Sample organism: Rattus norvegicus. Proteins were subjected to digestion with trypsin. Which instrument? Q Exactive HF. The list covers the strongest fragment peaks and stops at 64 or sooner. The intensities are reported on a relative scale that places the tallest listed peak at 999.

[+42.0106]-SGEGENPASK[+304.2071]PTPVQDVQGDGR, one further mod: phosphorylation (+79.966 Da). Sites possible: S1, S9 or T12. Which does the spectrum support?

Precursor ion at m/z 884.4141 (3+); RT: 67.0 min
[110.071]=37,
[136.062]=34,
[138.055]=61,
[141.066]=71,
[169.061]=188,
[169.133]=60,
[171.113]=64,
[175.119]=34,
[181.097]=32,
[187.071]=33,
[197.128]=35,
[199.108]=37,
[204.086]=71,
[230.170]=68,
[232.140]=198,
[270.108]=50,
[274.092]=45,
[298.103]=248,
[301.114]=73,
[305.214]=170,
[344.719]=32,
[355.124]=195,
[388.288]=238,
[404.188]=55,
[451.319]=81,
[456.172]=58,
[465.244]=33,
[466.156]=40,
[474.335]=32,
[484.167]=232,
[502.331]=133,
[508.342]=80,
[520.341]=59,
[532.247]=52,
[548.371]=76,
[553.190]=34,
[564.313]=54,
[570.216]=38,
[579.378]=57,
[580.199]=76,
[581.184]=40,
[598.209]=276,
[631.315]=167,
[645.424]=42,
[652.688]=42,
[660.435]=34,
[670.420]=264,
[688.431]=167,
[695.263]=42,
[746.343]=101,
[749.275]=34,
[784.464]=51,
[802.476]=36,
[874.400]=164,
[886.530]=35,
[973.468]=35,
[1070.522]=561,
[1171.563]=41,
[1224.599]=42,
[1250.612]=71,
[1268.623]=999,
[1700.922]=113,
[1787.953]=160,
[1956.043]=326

The modified site is S1, giving [+42.0106]-S[+79.9663]GEGENPASK[+304.2071]PTPVQDVQGDGR. A modification at S1 accounts for y14 at 1787.953 and y16 at 1956.043, whereas one at S9 does not. Placement on S1 fits y12 at 1268.623, y14 at 1787.953 and y16 at 1956.043; placement on T12 does not.

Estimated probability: 99%
Annotation:
m/z 169.061: b2-H3PO4
m/z 169.133: int PV-CO
m/z 171.113: int PT-CO
m/z 175.119: y1
m/z 181.097: int PT-H2O
m/z 187.071: int GE
m/z 197.128: int PV
m/z 199.108: int PT
m/z 232.140: y2
m/z 298.103: b3-H3PO4
m/z 301.114: int GEN
m/z 305.214: whole tag
m/z 355.124: b4-H3PO4
m/z 404.188: y4
m/z 484.167: b5-H3PO4
m/z 502.331: int SK[+304.2071]-H2O
m/z 520.341: int SK[+304.2071]
m/z 532.247: y5
m/z 598.209: b6-H3PO4
m/z 631.315: y6
m/z 688.431: int PASK[+304.2071]
m/z 695.263: b7-H3PO4
m/z 746.343: y7
m/z 874.400: y8
m/z 886.530: int PASK[+304.2071]PT
m/z 973.468: y9
m/z 1070.522: y10
m/z 1171.563: y11
m/z 1250.612: y12-H2O
m/z 1268.623: y12
m/z 1700.922: y13
m/z 1787.953: y14
m/z 1956.043: y16